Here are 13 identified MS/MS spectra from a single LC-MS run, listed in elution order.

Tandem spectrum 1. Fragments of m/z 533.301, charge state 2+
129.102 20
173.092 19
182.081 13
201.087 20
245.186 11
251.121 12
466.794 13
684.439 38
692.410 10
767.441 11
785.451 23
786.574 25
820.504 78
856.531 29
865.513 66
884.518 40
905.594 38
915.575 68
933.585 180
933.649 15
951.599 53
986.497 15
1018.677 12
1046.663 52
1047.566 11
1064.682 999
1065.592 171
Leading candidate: AESKLKQVY
Probability: 0.90
Labelled peaks:
| m/z | ion |
|---|---|
| 1065.592 | p |
| 865.513 | y7 |
| 884.518 | b8 |
| 785.451 | b7 |
| 201.087 | b2 |
| 173.092 | a2 |
| 182.081 | y1 |
| 767.441 | b7-H2O |

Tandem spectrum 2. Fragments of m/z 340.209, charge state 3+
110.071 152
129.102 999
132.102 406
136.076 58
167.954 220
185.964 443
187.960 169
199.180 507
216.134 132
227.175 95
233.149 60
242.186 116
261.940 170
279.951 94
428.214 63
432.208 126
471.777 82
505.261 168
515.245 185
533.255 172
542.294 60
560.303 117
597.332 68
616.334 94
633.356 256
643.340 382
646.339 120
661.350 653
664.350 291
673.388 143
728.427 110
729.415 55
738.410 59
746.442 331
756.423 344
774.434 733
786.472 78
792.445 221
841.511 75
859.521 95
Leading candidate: ILKSKTDTL
Probability: 0.98
Taxon: Homo sapiens
Labelled peaks:
| m/z | ion |
|---|---|
| 774.434 | y7-H2O |
| 199.180 | a2 |
| 132.102 | y1 |
| 664.350 | y6 |
| 792.445 | y7 |
| 432.208 | int. SKTD |
| 646.339 | y6-H2O |
| 227.175 | b2 |
| 786.472 | b7 |
| 233.149 | y2 |

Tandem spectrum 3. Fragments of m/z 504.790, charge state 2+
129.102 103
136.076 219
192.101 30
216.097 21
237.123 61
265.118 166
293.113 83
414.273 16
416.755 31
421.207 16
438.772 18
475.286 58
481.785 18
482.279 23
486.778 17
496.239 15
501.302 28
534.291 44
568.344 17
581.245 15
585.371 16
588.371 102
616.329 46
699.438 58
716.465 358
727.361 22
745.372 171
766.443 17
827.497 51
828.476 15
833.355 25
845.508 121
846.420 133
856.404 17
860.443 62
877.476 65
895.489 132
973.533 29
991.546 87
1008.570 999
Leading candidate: YEKIKSQL
Probability: 0.99
Taxon: Homo sapiens
Labelled peaks:
| m/z | ion |
|---|---|
| 1008.570 | p |
| 716.465 | y6 |
| 136.076 | immonium Y |
| 265.118 | a2 |
| 845.508 | y7 |
| 588.371 | y5 |
| 293.113 | b2 |
| 877.476 | b7 |
| 860.443 | b7-NH3 |
| 699.438 | y6-NH3 |
| 475.286 | y4 |
| 827.497 | y7-H2O |
| 534.291 | b4 |
| 216.097 | int. SQ |
| 421.207 | b3 |
| 828.476 | y7-NH3 |

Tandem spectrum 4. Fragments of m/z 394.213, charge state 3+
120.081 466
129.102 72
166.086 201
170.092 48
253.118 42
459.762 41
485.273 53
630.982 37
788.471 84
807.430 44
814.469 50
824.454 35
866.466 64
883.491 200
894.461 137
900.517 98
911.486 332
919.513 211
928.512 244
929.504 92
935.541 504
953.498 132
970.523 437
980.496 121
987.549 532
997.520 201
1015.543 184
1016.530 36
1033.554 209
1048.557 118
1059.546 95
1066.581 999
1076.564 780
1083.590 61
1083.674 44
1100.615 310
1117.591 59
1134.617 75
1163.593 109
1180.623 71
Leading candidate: NMKRRLESF
Probability: 0.98
Taxon: Homo sapiens
Labelled peaks:
| m/z | ion |
|---|---|
| 1066.581 | y8 |
| 987.549 | a8 |
| 935.541 | y7 |
| 120.081 | immonium F |
| 911.486 | b7-NH3 |
| 928.512 | b7 |
| 166.086 | y1 |
| 1015.543 | b8 |
| 900.517 | a7 |
| 1180.623 | p |
| 253.118 | y2 |
| 459.762 | y7-NH3++ |

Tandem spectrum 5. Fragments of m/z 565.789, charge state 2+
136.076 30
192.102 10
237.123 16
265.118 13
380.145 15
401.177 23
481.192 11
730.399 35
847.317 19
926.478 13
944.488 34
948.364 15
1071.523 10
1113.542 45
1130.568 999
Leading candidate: REDIRNAAW
Probability: 0.90
Taxon: Homo sapiens
Labelled peaks:
| m/z | ion |
|---|---|
| 1130.568 | p |
| 730.399 | y6 |
| 401.177 | b3 |
| 926.478 | b8 |

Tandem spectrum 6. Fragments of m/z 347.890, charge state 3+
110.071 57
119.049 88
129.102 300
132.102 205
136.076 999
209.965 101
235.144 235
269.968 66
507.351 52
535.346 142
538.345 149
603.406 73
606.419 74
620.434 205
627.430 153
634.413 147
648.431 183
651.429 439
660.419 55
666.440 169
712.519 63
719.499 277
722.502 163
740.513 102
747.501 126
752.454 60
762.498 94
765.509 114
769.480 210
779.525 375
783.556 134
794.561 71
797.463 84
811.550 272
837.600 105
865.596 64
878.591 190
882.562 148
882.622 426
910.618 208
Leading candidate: YVKLRHLL
Probability: 0.99
Taxon: Homo sapiens
Labelled peaks:
| m/z | ion |
|---|---|
| 136.076 | immonium Y |
| 651.429 | y5 |
| 779.525 | y6 |
| 235.144 | a2 |
| 132.102 | y1 |
| 878.591 | y7 |
| 538.345 | y4 |
| 535.346 | int. KLRH |
| 762.498 | y6-NH3 |
| 110.071 | immonium H |
| 660.419 | b5 |

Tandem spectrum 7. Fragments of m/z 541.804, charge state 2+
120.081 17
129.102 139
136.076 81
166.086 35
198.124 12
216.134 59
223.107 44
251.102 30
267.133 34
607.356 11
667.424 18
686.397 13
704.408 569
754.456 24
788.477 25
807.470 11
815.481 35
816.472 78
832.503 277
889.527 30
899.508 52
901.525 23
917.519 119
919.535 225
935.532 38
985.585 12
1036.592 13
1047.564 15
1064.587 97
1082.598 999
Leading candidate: YSKPRLATF
Probability: 0.99
Taxon: Homo sapiens
Labelled peaks:
| m/z | ion |
|---|---|
| 1082.598 | p |
| 704.408 | y6 |
| 832.503 | y7 |
| 919.535 | y8 |
| 917.519 | b8 |
| 136.076 | immonium Y |
| 816.472 | b7 |
| 216.134 | int. SK |
| 899.508 | b8-H2O |
| 223.107 | a2 |
| 815.481 | y7-NH3 |
| 166.086 | y1 |
| 267.133 | y2 |
| 251.102 | b2 |
| 889.527 | a8 |
| 788.477 | a7 |
| 901.525 | y8-H2O |
| 120.081 | immonium F |
| 686.397 | y6-H2O |
| 198.124 | int. SK-H2O |
| 607.356 | y5 |

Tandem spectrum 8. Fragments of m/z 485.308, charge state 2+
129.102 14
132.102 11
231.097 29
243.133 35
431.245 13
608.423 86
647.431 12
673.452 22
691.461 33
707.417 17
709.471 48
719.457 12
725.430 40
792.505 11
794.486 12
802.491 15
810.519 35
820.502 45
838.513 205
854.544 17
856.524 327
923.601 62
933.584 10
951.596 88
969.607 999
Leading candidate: LPRIKTEI
Probability: 0.99
Taxon: Homo sapiens
Labelled peaks:
| m/z | ion |
|---|---|
| 969.607 | p |
| 856.524 | y7 |
| 838.513 | b7 |
| 608.423 | b5 |
| 709.471 | b6 |
| 820.502 | b7-H2O |
| 725.430 | int. PRIKTE |
| 810.519 | a7 |
| 243.133 | y2-H2O |
| 691.461 | b6-H2O |
| 132.102 | y1 |

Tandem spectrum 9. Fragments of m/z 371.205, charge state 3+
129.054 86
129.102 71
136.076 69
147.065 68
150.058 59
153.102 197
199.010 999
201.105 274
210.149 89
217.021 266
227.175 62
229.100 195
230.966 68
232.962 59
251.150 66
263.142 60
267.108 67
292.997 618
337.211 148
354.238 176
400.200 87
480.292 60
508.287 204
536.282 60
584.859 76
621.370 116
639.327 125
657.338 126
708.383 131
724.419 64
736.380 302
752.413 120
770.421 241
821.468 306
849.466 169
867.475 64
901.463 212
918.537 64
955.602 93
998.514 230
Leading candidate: LPMIKEHIM
Probability: 0.99
Taxon: Homo sapiens
Labelled peaks:
| m/z | ion |
|---|---|
| 821.468 | a7 |
| 736.380 | int. PMIKEH |
| 770.421 | y6 |
| 998.514 | y8 |
| 901.463 | y7 |
| 508.287 | int. IKEH |
| 849.466 | b7 |
| 657.338 | y5 |
| 639.327 | y5-H2O |
| 752.413 | y6-H2O |
| 400.200 | y3 |
| 263.142 | y2 |
| 150.058 | y1 |

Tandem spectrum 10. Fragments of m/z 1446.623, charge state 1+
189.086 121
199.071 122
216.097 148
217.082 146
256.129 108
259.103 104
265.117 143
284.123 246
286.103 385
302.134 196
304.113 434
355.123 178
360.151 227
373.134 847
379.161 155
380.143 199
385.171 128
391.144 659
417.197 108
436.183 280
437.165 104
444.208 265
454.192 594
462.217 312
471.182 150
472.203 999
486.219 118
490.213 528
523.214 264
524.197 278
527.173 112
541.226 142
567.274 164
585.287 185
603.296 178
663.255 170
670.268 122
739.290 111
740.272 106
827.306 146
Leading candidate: STDSVISSESGNTY
Probability: 0.99
Taxon: Homo sapiens
Labelled peaks:
| m/z | ion |
|---|---|
| 391.144 | b4 |
| 454.192 | y4 |
| 490.213 | b5 |
| 304.113 | b3 |
| 462.217 | a5 |
| 436.183 | y4-H2O |
| 284.123 | int. DSV-H2O |
| 360.151 | int. SGNT |
| 302.134 | int. DSV |
| 603.296 | b6 |
| 379.161 | y3-H2O |
| 827.306 | y8-NH3 |
| 265.117 | y2-H2O |
| 541.226 | y5 |
| 670.268 | y6 |
| 189.086 | b2 |
| 739.290 | y7-H2O |
| 417.197 | int. ISSE |
| 740.272 | y7-NH3 |
| 259.103 | int. SGN |

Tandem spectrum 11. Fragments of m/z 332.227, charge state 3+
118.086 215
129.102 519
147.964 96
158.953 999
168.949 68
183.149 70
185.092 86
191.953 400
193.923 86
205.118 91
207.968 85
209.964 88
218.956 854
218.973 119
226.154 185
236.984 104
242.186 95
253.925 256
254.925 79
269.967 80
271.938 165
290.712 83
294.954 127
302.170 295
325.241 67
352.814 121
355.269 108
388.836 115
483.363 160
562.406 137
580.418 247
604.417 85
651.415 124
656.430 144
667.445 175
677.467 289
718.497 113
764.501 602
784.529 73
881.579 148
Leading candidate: IPKIKLPSV
Probability: 0.99
Taxon: Homo sapiens
Labelled peaks:
| m/z | ion |
|---|---|
| 302.170 | y3 |
| 580.418 | b5 |
| 118.086 | y1 |
| 881.579 | y8 |
| 656.430 | y6 |
| 562.406 | b5-H2O |
| 205.118 | y2 |
| 290.712 | b5++ |
| 784.529 | y7 |
| 183.149 | a2 |

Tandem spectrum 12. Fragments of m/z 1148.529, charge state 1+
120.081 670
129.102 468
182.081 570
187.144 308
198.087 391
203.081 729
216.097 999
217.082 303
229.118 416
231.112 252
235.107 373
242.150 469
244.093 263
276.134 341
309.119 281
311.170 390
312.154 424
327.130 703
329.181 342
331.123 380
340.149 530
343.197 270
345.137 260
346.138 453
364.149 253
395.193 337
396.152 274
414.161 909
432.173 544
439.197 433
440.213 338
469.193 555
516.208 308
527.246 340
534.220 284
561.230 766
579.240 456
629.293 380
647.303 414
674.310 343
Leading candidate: FSENTLQFY
Probability: 0.98
Taxon: Homo sapiens
Labelled peaks:
| m/z | ion |
|---|---|
| 561.230 | b5-H2O |
| 120.081 | immonium F |
| 182.081 | y1 |
| 579.240 | b5 |
| 439.197 | y3-H2O |
| 235.107 | b2 |
| 674.310 | b6-H2O |
| 364.149 | b3 |

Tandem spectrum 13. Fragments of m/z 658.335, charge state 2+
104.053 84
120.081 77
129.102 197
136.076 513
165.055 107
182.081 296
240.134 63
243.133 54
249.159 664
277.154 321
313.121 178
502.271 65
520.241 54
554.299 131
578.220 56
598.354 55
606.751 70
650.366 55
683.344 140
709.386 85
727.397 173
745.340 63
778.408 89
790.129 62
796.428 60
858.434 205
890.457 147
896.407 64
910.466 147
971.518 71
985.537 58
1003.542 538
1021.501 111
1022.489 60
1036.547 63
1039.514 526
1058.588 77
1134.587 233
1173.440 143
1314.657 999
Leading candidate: YLENLEKLMY
Probability: 0.99
Taxon: Homo sapiens
Labelled peaks:
| m/z | ion |
|---|---|
| 249.159 | a2 |
| 1003.542 | b8 |
| 1039.514 | y8 |
| 136.076 | immonium Y |
| 277.154 | b2 |
| 182.081 | y1 |
| 1134.587 | b9 |
| 313.121 | y2 |
| 910.466 | y7 |
| 890.457 | b7 |
| 683.344 | y5 |
| 554.299 | y4 |
| 1021.501 | y8-H2O |
| 778.408 | y6-H2O |
| 104.053 | immonium M |
| 502.271 | b8++ |
| 745.340 | b6-NH3 |
| 1022.489 | y8-NH3 |
| 796.428 | y6 |
| 985.537 | b8-H2O |
| 520.241 | b4 |
| 243.133 | int. LE |

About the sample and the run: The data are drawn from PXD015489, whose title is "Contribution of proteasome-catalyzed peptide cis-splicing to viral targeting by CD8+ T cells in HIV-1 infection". This sample is of Homo sapiens origin. Sample details: strain: C8166; material: T cell line cells; treatment: uninfected; extract: HLA class I-bound peptides (W6/32 immunoprecipitation). No protease was added before measurement. Acquired on Orbitrap Fusion Lumos.